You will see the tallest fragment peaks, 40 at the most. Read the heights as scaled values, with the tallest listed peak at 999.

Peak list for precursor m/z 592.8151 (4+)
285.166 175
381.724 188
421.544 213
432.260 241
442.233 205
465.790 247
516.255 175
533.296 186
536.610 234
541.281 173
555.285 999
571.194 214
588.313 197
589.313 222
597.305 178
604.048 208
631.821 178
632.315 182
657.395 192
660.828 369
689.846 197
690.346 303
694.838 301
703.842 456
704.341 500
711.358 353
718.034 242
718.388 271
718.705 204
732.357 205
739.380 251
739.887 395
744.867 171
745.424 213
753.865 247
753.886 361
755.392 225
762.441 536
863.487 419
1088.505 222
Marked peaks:
762.441: y7
381.724: y7²⁺
863.487: y8 +T
285.166: b2 +RQ
631.821: b11²⁺
421.544: b11³⁺
703.842: b13²⁺ +GS
555.285: b16³⁺ +VTG
745.424: y7-NH3
694.838: b13-H2O²⁺
744.867: b14-NH3²⁺
588.313: parent-H2O⁴⁺
704.341: b13²⁺ 13C
Top candidate: RQEPNRTPEPGGSVTGTEKKLS
Chance of being right: 0.90
Modified residues: none | Precursor error: +7.2 ppm | Bond coverage: 6 of 21 | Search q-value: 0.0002 | Protein match: Protein FAM210B, mitochondrial (Fam210b, Q9D8B6) | Residues: 61-82 | Measured neutral mass: 2367.231 Da | Stretches of unproven order: R1-Q2, E3-G11, G12-S13, T17-S22

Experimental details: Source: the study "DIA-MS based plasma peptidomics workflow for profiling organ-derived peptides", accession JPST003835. The sample material stems from Mus musculus. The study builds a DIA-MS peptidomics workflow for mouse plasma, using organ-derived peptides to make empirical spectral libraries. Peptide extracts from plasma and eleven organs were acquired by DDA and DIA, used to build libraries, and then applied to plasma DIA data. Recorded for this sample: material: liver; extract: endogenous peptide extract. Undigested sample; no protease applied. Run on timsTOF HT.